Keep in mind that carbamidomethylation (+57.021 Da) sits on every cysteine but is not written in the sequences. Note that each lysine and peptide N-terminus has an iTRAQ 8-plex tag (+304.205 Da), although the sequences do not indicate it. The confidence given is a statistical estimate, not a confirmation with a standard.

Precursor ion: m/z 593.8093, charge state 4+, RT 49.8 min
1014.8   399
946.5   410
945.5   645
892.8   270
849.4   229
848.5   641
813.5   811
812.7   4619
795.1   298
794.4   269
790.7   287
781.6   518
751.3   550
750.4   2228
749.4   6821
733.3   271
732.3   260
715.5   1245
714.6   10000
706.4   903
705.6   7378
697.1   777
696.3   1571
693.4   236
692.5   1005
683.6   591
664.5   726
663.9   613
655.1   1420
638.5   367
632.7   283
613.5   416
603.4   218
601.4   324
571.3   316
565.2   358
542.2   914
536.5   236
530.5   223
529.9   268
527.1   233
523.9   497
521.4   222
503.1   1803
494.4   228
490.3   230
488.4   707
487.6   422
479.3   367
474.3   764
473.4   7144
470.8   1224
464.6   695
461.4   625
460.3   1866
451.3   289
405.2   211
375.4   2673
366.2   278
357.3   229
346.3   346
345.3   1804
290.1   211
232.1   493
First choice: NALISHLDGTTPVCEDIGR (secure, 99%)
PTMs: only the fixed ones
Monoisotopic mass: 2371.2109 Da
Error: -1.2 ppm
Intensity explained: 71%
Bonds covered: 11 of 18
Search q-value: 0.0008
Source protein: Cytochrome b-c1 complex subunit 1, mitochondrial (Uqcrc1, Q68FY0)
Position in protein: 397-415
Fragment matches: 232.1 [y2], 345.3 [y3], 375.4 [y6^2+], 460.3 [y4], 461.4 [y4 M+1], 470.8 [b6^2+], 473.4 [y8^2+], 490.3 [b2], 523.9 [y9^2+], 571.3 [y5-18], 603.4 [b3], 613.5 [b9^2+], 655.1 [b10-18^2+], 705.6 [b11-18^2+], 714.6 [b11^2+], 749.4 [y6], 750.4 [y6 M+1], 812.7 [b13^2+], 848.5 [y7], 849.4 [y7 M+1], 945.5 [y8], 946.5 [y8 M+1]

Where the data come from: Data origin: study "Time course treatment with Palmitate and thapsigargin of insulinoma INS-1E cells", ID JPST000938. Organism of origin: Rattus rattus. Digestion of the proteins employed trypsin. Instrument: LTQ Orbitrap Velos; fragmentation: CID. Fragment tolerance: 0.5 m/z.